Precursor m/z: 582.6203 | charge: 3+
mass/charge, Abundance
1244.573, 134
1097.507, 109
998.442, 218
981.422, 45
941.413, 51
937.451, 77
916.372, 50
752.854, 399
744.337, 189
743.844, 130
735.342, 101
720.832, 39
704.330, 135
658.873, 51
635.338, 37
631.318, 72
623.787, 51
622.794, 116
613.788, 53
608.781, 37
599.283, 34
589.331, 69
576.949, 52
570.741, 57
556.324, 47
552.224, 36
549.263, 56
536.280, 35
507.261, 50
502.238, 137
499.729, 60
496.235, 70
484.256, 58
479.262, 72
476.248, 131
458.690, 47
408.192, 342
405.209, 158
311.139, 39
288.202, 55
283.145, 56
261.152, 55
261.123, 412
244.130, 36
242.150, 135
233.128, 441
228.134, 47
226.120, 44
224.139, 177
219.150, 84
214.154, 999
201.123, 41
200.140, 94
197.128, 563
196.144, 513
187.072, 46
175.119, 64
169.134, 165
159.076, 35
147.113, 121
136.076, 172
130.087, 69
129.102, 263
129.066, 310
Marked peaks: 147.113 y1 +K, 261.152 y2 +N, 405.209 y4 +GS, 476.248 y5 +A, 589.331 y6 +L, 941.413 y10, 998.442 y11 +G, 499.729 y11^2+, 1097.507 y12 +V, 549.263 y12^2+, 1244.573 y13 +F, 622.794 y13^2+, 704.330 y14^2+ +Y, 752.854 y15^2+ +P, 502.238 y15^3+, 242.150 b2 +QI, 129.102 y1-18, 130.087 y1-17, 244.130 y2-17, 981.422 y11-17, 613.788 y13-18^2+, 743.844 y15-18^2+, 744.337 y15-17^2+, 224.139 b2-18, 484.256 b4-18, 631.318 b5-18, 214.154 a2, 576.949 precursor-17^3+, 129.066 int AG, 159.076 int SA, 233.128 int PY-28, 261.123 int PY, 283.145 int YF-28, 311.139 int YF, 408.192 int PYF, 507.261 int PYFV, 136.076 imm(Y)
Ranking:
* QIPYFVGGSADLAGSNK with a sodium ion in place of a proton (+21.982 Da) (unlocalised) (0.90)
Protein: Transketolase (BATR1942_06975, A0ABM5LWU4); Location: 370-386; Precursor neutral mass: 1744.839 Da

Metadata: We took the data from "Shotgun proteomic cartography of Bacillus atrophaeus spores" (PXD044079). Biological source: Bacillus atrophaeus ATCC 9372. Recorded for this sample: strain: ATCC 9372; material: spores; extract: SDS-PAGE single band, trypsin digest. The proteins were cleaved with trypsin. The mass spectrometer was Q Exactive HF.